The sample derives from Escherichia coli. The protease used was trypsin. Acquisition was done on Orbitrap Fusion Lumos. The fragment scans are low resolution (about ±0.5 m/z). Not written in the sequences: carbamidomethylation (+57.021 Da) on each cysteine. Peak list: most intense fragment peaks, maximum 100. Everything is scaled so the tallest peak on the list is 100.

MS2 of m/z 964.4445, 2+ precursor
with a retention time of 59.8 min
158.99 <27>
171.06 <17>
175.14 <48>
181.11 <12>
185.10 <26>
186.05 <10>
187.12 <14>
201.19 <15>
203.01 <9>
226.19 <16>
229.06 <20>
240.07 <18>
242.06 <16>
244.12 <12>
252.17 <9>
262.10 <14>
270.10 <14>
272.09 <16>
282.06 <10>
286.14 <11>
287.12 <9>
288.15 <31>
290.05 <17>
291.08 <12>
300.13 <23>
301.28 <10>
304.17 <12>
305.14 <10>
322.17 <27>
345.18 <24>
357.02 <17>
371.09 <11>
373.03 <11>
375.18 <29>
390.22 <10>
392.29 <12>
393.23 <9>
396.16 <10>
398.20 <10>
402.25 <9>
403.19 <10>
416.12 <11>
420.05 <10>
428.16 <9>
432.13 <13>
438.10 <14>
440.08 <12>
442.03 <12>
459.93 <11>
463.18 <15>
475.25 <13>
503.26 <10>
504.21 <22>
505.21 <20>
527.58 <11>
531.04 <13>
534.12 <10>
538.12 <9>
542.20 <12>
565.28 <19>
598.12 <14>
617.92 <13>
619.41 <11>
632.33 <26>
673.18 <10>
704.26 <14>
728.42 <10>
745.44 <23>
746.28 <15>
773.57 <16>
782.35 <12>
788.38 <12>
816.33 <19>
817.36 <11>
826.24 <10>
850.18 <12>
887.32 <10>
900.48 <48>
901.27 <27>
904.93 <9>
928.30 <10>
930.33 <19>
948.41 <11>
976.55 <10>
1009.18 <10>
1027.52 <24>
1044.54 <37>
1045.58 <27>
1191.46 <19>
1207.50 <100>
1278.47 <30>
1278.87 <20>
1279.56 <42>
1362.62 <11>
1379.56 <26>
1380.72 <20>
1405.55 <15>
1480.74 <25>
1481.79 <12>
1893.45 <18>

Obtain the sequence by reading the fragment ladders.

From precursor m/z 964.4445 and charge 2+, the neutral mass comes to 1926.874 Da.

y series, reading in from the C-terminus, initial value water plus a proton (19.018):
y1 175.14: +156.12 = R
y2 304.17: +129.03 = E
y3 375.18: +71.01 = A
y4 504.21: +129.03 = E
y5 632.33: +128.12 = K/Q
y6 745.44: +113.11 = L/I
y7 816.33: +70.89 = A
y9 1044.54: +228.21 = a gap that may be D + L/I, or E + V, or M + P, or N + N (this step gives no order)
y10 1207.50: +162.96 = Y
y12 1379.56: +172.06 = a gap that may be A + T, or D + G (this step gives no order)
y13 1480.74: +101.18 = T
Whole peptide (MH+) minus the last y ion: 447.14 = a gap (residues unknown)

b series (read from the N-terminus; start 1.007, a proton):
b2 158.99: +157.98 = a gap that may be A + S, or G + T (this step gives no order)
b3 288.15: +129.16 = E

Between the cleavages of b 288.15 and y 1480.74, by the precursor mass: 160.00 = C(+57.02)

What the steps support is [157.98 Da]ECT[172.06 Da]Y[228.21 Da]AL(K/Q)EAER; they leave the rest open. L = Leu or Ile.

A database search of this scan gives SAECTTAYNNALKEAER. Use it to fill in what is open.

The gap of 157.98 is SA, calculated 158.069.
The gap of 172.06 is TA, calculated 172.085.
The gap of 228.21 is NN, calculated 228.086.
The whole peptide comes to 1926.874 Da, against 1926.874 measured.

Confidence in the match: firm
Explained peaks: {"158.99": "b2", "175.14": "y1", "270.10": "b3-H2O", "286.14": "y2-H2O", "288.15": "b3", "304.17": "y2", "375.18": "y3", "504.21": "y4", "632.33": "y5", "728.42": "y6-NH3", "745.44": "y6", "816.33": "y7", "817.36": "y7 isotope", "1027.52": "y9-NH3", "1044.54": "y9", "1045.58": "y9 isotope", "1207.50": "y10", "1278.47": "b12-H2O or y11", "1279.56": "b12-NH3", "1362.62": "y12-NH3", "1379.56": "y12", "1380.72": "y12 isotope", "1480.74": "y13", "1481.79": "y13 isotope"}